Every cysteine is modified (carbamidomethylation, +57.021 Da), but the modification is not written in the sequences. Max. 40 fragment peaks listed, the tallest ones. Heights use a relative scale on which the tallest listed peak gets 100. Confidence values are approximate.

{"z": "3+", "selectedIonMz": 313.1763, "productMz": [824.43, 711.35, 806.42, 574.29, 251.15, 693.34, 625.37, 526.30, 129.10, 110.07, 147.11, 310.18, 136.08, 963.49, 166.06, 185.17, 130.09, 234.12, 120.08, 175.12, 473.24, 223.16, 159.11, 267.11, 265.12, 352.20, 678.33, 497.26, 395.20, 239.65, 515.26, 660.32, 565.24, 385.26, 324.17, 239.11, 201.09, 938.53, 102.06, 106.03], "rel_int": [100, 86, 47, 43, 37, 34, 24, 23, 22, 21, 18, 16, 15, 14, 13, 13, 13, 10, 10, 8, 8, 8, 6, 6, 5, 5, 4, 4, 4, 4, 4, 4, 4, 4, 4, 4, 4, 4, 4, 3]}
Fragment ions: 110.07 -> Imm-H, 129.10 -> y1-H2O, 130.09 -> y1-NH3, 136.08 -> Imm-Y, 147.11 -> y1, 223.16 -> int. LH-CO, 239.11 -> int. HT, 251.15 -> int. LH, 265.12 -> int. TY, 310.18 -> y2, 352.20 -> int. LHT, 473.24 -> y3, 515.26 -> int. LHTY, 565.24 -> int. HTYY, 574.29 -> y4, 693.34 -> y5-H2O, 711.35 -> y5, 806.42 -> y6-H2O, 824.43 -> y6
What it could be:
1. ILHTYYK (99%)
Molecular formula: C46H68N10O11
Monoisotopic mass: 936.5069 Da
Precursor mass error: +0.2 ppm
Bond coverage: 6 of 6
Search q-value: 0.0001
Precursor neutral mass: 936.507 Da

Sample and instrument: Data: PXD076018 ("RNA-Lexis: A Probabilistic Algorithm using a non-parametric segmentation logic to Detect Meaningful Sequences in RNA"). The sample was prepared from Homo sapiens. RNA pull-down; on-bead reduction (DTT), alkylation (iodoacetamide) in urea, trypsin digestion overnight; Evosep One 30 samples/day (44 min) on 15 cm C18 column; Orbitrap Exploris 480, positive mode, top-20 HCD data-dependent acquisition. Digestion was done with trypsin. The instrument was Orbitrap Exploris 480. The peak lists were processed by MaxQuant, which moves fragments of known charge to their 1+ m/z.